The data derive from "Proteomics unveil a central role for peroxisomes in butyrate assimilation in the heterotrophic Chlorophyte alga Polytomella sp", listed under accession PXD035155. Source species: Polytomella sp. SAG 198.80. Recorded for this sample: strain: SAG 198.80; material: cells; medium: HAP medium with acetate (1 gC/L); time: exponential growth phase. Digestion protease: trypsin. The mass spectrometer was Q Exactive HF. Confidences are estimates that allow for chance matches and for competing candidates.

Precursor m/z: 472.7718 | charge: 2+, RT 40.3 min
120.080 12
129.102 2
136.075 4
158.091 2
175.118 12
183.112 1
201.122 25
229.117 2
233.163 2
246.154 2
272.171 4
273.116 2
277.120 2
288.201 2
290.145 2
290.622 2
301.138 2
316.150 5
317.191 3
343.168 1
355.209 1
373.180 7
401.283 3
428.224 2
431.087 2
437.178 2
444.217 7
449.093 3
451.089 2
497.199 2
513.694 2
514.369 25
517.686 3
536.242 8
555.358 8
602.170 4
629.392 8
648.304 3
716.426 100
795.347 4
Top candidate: DISDLILR
Assignment confidence: 99%
Modified residues: none | Precursor error: -5.1 ppm | Bond coverage: 6 of 7 | From protein: R3H domain-containing protein (PPAR00522_LOCUS5020, A0A7S0YCG1) | Observed mass: 943.529 Da
Peak identities: y(1) at 175.118, y(2) at 288.201, y(3) at 401.283, y(4) at 514.369, y(5) at 629.392, y(6) at 716.426, b(2) at 229.117, b(3) at 316.150, y(1)-NH3 at 158.091, a(2) at 201.122